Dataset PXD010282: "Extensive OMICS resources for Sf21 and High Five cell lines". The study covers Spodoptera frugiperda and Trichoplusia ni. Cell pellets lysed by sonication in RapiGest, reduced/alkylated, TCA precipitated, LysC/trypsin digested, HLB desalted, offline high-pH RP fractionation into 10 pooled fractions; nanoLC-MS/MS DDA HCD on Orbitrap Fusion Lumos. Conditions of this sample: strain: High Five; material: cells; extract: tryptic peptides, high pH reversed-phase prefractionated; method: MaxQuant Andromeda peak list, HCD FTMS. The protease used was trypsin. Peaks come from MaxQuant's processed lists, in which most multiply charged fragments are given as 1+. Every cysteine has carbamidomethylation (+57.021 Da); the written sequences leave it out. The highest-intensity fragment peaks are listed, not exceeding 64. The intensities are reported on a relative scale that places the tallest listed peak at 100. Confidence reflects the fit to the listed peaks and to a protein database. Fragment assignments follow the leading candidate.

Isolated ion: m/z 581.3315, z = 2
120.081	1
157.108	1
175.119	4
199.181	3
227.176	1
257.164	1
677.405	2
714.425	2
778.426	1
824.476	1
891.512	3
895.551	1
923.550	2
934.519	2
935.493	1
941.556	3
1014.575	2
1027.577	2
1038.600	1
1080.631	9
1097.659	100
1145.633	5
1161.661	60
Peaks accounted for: y1 at 175.119 | y6 at 778.426 | y7 at 891.512 | y1-H2O at 157.108 | y2-NH3 at 257.164 | y6-CH4SO at 714.425 | y8-CH4SO at 941.556 | b6-CH4SO at 677.405 | b7-CH4SO at 824.476 | b8-CH4SO at 923.550 | p at 1161.661 | Imm-F at 120.081
Suggested sequence: RNIPM(ox)LFVR
Confidence in the match: 0.90
Mods: oxidation on M5; Precursor error: -0.3 ppm; Intensity explained: 38%; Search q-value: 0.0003; Precursor neutral mass: 1160.648 Da; Residues whose order the peaks leave open: R1-N2, P4-V8